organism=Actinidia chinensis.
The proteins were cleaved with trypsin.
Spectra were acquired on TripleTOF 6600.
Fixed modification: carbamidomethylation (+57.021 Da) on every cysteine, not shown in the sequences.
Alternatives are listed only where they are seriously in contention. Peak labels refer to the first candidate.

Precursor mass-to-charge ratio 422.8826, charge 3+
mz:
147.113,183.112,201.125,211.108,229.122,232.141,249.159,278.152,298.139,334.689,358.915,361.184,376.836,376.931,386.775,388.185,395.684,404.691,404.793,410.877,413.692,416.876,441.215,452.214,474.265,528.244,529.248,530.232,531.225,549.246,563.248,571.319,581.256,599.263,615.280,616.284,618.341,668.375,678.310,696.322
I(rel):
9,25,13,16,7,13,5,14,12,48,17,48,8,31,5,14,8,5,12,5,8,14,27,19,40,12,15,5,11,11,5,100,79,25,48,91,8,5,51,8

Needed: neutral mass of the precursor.
1265.626 Da. Working: subtract the proton mass 1.00728 from the m/z, then multiply by 3.

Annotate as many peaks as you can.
{"232.141": "y2", "361.184": "y3", "474.265": "y4", "571.319": "y5", "668.375": "y6", "334.689": "y6++", "599.263": "b5", "696.322": "b6", "229.122": "y4-NH3++", "452.214": "b4-H2O", "581.256": "b5-H2O", "678.310": "b6-H2O", "388.185": "b7-H2O++", "416.876": "prec-H2O+++"}

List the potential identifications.
1. EDKPEPPLEGR (0.99)